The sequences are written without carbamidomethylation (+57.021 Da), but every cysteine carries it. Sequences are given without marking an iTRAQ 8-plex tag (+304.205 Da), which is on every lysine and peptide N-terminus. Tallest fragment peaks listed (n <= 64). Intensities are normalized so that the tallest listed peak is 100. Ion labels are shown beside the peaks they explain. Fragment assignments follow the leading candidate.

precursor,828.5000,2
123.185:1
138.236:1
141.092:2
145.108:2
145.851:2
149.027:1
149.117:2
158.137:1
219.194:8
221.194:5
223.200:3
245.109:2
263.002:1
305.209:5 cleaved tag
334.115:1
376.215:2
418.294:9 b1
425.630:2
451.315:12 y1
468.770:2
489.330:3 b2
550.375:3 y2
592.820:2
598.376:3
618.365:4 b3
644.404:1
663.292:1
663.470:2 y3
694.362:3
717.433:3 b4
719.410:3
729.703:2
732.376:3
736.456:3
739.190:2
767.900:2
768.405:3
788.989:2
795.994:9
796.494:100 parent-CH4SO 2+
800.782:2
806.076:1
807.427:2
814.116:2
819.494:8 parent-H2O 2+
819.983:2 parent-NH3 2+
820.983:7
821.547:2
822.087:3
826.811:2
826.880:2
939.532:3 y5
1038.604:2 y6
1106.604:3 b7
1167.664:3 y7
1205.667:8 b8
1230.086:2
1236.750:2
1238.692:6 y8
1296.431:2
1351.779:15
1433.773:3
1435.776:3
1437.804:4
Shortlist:
1. LAEVM(+15.99)EIVK, probability 99%
Calculated mass: 1654.9789 Da
Mass error: +3.9 ppm
Explained intensity: 57%
Species: Phaeodactylum tricornutum
Order not shown by the fragments: M5-E6

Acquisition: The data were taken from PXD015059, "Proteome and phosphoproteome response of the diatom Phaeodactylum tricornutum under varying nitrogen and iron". The sample is from Phaeodactylum tricornutum. Experimental condition: material: cells. Digestion was done with trypsin. The instrument was LTQ Orbitrap Velos.